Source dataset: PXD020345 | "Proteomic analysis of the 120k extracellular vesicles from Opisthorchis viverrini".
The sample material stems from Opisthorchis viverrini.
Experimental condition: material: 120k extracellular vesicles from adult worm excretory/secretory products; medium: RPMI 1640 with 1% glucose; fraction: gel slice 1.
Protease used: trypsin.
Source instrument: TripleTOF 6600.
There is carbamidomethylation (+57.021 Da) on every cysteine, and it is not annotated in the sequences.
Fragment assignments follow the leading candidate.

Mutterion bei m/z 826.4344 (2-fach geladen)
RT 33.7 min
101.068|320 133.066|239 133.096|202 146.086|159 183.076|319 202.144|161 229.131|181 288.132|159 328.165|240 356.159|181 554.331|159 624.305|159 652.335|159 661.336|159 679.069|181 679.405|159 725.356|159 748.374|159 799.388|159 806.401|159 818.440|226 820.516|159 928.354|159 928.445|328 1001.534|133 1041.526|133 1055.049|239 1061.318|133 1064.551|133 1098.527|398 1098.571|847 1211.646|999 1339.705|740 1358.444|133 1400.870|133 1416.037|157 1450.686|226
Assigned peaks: y6 (652.34) | y7 (799.39) | y8 (928.45) | y9 (1041.53) | y10 (1098.53) | y11 (1211.65) | y12 (1339.71) | b5 (554.33) | y12-H2O(2+) (661.34) | int AQQ (328.17)
Peptide: LAQQLGLEFFEASAK (0.99)
Modified residues: none
Formula: C76H118N18O23
Matched intensity: 38%
Bond coverage: 7 of 14
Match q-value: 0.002
Protein's organism: Opisthorchis viverrini
Measured neutral mass: 1650.854 Da
Residues the ladder does not order: L1-Q3, F10-K15